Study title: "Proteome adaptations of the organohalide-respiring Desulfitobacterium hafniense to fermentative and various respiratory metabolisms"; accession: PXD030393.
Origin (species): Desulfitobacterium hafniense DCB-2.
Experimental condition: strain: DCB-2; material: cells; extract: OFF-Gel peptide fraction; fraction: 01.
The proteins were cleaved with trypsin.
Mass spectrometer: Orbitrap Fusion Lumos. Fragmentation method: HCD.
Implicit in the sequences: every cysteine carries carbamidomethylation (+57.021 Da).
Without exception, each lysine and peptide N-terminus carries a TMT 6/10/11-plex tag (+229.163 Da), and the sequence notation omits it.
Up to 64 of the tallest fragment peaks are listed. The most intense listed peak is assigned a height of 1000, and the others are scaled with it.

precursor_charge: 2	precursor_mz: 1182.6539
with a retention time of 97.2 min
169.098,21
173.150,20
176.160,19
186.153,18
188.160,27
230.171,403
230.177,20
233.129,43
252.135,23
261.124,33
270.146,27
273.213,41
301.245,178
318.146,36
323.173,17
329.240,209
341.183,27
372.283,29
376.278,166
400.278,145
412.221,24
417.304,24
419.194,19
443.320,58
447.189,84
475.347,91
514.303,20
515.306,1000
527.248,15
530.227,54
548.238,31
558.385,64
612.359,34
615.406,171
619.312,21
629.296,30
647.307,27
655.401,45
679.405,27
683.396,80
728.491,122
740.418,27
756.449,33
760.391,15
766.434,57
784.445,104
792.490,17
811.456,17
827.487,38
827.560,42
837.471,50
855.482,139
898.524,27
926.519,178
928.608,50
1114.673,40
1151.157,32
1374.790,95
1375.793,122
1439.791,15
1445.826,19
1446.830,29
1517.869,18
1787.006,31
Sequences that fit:
1. VADPATAAPYGETVLGM[Oxidation]VK (prob. 99%)
Molecular formula: C100[13C]8H176N22[15N]2O32S; Calculated monoisotopic mass: 2363.2812 Da; Precursor mass error: +5.1 ppm; Bonds covered: 12 of 18; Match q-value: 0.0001; Protein match: Extracellular solute-binding protein family 5 (Dhaf_3016, B8FZX8); Organism: Desulfitobacterium hafniense; Neutral mass: 2363.293 Da; Order taken from the database: P9-V14, G16-M17
Labelled peaks:
169.098,internal PA
230.171,tag ion
233.129,internal PY-CO
252.135,internal PAT-H2O
261.124,internal PY
270.146,internal PAT
301.245,a1
318.146,internal PYG
329.240,b1
341.183,internal PATA
372.283,a2
376.278,y1
400.278,b2
412.221,internal PATAA
447.189,internal PYGE
475.347,y2
515.306,b3
548.238,internal PYGET
558.385,y3-CH4SO
612.359,b4
615.406,y4-CH4SO
647.307,internal PYGETV
655.401,a5
679.405,y4
683.396,b5
728.491,y5-CH4SO
756.449,a6
766.434,b6-H2O
784.445,b6
792.490,y5
827.487,a7
827.560,y6-CH4SO
837.471,b7-H2O
855.482,b7
898.524,a8
926.519,b8
928.608,y7-CH4SO
1114.673,y9-CH4SO
1374.790,y11-CH4SO
1375.793,y11-CH4SO 13C
1445.826,y12-CH4SO
1446.830,y12-CH4SO 13C